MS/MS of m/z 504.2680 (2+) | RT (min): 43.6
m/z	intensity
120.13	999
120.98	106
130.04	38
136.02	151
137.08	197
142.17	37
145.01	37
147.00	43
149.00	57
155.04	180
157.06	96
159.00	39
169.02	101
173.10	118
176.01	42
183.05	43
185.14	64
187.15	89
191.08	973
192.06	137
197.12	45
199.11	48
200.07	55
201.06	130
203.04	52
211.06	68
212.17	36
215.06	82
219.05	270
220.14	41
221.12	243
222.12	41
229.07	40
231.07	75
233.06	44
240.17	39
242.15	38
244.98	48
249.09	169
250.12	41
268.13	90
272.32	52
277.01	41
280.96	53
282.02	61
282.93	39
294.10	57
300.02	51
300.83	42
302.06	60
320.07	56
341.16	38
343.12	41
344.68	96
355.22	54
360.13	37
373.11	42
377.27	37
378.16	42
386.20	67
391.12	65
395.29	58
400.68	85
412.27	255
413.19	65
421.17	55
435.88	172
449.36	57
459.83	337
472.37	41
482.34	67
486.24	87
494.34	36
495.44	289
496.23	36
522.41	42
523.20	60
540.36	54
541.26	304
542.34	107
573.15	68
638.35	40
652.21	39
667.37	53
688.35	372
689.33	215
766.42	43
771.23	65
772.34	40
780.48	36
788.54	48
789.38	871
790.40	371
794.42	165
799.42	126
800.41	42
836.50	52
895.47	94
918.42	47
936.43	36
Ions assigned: 155.04 y1+ +K[Label:13C(6)15N(2)], 268.13 y2+ +L, 355.22 y3+ +S, 412.27 y4+ +G, 541.26 y5+ +E, 688.35 y6+ +F, 344.68 y6++, 789.38 y7+ +T, 936.43 y8+ +F, 219.05 b2+ +AF, 320.07 b3+ +T, 137.08 y1-H2O+, 918.42 y8-H2O+, 459.83 y8-H2O++, 201.06 b2-H2O+, 302.06 b3-H2O+, 191.08 a2+, 495.44 precursor-H2O++, 120.13 Imm-F, 413.19 y4+ isotope, 542.34 y5+ isotope, 689.33 y6+ isotope, 790.40 y7+ isotope
Assignment: AFTFEGSLK[Label:13C(6)15N(2)]
Confidence: almost certain
Mods: a heavy SILAC label on K9
Molecular formula: C41[13C]6H70N8[15N]2O14
Theoretical neutral mass: 1006.5215 Da
Error: -0.0 ppm
Bond coverage: 8 of 8
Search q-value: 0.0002
Organism: Saccharomyces cerevisiae
Neutral mass: 1006.521 Da
Order taken from the database: none

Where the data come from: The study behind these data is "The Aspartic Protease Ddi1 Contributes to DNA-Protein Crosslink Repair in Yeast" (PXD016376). Sample species: Saccharomyces cerevisiae. Sample details: material: chromatin fraction. The proteins were cleaved with trypsin. Instrument: Orbitrap Fusion; fragmentation: HCD. Fragments were measured at unit resolution, so match them within 0.5 m/z.